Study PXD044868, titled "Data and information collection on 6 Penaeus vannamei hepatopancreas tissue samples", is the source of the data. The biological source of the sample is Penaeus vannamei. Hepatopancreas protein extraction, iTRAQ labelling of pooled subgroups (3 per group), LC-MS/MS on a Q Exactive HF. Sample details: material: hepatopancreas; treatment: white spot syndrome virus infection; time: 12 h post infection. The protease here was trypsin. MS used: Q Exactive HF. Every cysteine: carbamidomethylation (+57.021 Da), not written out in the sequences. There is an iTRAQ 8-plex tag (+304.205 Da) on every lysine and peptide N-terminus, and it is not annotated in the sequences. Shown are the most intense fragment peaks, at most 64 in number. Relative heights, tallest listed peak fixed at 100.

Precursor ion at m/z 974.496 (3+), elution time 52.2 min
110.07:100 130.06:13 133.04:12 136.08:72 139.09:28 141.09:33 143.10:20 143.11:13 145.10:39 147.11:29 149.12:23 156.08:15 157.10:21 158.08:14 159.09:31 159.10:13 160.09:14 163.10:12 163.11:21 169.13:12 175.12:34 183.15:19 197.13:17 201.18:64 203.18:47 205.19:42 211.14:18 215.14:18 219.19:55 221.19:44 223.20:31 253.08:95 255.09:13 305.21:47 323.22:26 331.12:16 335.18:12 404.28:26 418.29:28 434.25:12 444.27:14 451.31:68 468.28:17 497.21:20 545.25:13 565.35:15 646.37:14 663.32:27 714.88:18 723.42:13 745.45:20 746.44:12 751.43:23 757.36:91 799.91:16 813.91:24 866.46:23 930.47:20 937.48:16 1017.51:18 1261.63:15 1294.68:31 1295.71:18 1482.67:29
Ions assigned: 451.31 (y1) | 565.35 (y2) | 751.43 (y4) | 866.46 (y5) | 937.48 (y6) | 1294.68 (y9) | 663.32 (b3) | 930.47 (b6) | 1017.51 (b7) | 1261.63 (b9) | 757.36 (b11++) | 813.91 (b12++) | 497.21 (int PFHD) | 110.07 (H immonium)
Plausible peptides:
1. NEDGPISPFHDIPLFAN[+0.9840]EGNK isolated at M+1 | low